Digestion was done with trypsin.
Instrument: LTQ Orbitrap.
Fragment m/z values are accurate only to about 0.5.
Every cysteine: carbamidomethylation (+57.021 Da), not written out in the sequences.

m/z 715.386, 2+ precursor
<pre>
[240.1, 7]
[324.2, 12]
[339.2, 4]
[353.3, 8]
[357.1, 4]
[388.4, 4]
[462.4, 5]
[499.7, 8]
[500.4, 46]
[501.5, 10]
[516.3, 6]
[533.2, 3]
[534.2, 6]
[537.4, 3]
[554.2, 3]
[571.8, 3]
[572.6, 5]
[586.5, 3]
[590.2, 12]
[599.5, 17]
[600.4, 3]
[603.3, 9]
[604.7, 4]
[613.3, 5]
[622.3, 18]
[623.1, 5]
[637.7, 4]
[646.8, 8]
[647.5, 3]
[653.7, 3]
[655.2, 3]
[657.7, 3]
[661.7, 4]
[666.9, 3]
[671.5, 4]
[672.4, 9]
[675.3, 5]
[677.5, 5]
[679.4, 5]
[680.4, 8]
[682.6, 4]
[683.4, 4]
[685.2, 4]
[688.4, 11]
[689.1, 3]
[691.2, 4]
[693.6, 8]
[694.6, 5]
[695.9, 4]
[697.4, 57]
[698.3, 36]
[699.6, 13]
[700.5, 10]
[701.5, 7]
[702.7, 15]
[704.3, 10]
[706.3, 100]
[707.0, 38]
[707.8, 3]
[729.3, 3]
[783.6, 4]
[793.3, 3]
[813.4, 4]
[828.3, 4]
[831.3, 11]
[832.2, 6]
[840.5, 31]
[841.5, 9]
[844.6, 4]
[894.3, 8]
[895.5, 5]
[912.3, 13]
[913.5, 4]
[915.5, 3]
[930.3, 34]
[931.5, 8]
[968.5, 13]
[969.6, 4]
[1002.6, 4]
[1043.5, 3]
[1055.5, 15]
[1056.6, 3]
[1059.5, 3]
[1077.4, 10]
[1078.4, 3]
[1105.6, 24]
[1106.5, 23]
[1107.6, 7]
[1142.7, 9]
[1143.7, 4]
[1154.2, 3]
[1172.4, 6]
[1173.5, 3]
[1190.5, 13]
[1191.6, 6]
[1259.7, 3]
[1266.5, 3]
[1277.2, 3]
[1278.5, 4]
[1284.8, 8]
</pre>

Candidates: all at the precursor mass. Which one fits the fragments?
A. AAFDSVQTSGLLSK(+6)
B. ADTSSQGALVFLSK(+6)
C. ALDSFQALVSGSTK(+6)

B, which is ADTSSQGALVFLSK(+6).

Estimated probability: 99%
Annotated peaks: y2+ (240.1), y3+ (353.3), b4-H2O+ (357.1), y4+ (500.4), y4+ M+1 (501.5), b6+ (590.2), y5+ (599.5), y5+ M+1 (600.4), y12++ (622.3), prec-H2O++ (706.3), y7+ (783.6), b9-H2O+ (813.4), b9+ (831.3), b9+ M+1 (832.2), y8+ (840.5), y8+ M+1 (841.5), b10-H2O+ (912.3), b10+ (930.3), b10+ M+1 (931.5), y9+ (968.5), y9+ M+1 (969.6), y10+ (1055.5), y10+ M+1 (1056.6), b11-H2O+ (1059.5), b11+ (1077.4), b11+ M+1 (1078.4), y11+ (1142.7), y11+ M+1 (1143.7), b12-H2O+ (1172.4), b12+ (1190.5), b12+ M+1 (1191.6), b13-H2O+ (1259.7)